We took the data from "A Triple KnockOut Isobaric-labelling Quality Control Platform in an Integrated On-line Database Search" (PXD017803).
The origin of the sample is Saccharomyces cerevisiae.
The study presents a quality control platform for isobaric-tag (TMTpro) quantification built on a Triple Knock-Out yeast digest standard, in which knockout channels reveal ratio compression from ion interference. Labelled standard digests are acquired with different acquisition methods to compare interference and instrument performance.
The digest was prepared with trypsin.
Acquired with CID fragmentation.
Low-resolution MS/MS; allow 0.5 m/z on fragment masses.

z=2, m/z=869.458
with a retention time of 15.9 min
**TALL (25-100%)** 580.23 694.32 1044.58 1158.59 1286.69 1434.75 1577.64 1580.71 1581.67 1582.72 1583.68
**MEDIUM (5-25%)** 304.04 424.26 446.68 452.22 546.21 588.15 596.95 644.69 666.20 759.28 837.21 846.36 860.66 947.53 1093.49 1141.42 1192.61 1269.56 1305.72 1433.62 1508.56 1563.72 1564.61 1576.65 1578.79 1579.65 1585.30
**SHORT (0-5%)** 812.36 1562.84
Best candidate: (+304.21)-FQNPTSNVLEER
Conf.: 99%
Close rivals: -
PTMs: an iTRAQ 8-plex tag on the N-terminus | Chemical formula: C68[13C]7H120N21[15N]O25 | Monoisotopic mass: 1736.9000 Da | Share of listed intensity explained: 60% | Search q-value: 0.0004 | Source protein: Homocysteine/cysteine synthase (MET17, P06106) | Location: 59-70 | Measured neutral mass: 1736.901 Da
Assigned peaks:
- y2, 304.04
- a1, 424.26
- b1, 452.22
- y4, 546.21
- b2, 580.23
- a3, 666.20
- b3, 694.32
- y6, 759.28
- y7, 846.36
- precursor-H2O^2, 860.66
- y8, 947.53
- y9, 1044.58
- b7, 1093.49
- y10-NH3, 1141.42
- y10, 1158.59
- b8, 1192.61
- y11-NH3, 1269.56
- y11, 1286.69
- b9, 1305.72
- b10, 1434.75
- b11, 1563.72
- b11 isotope, 1564.61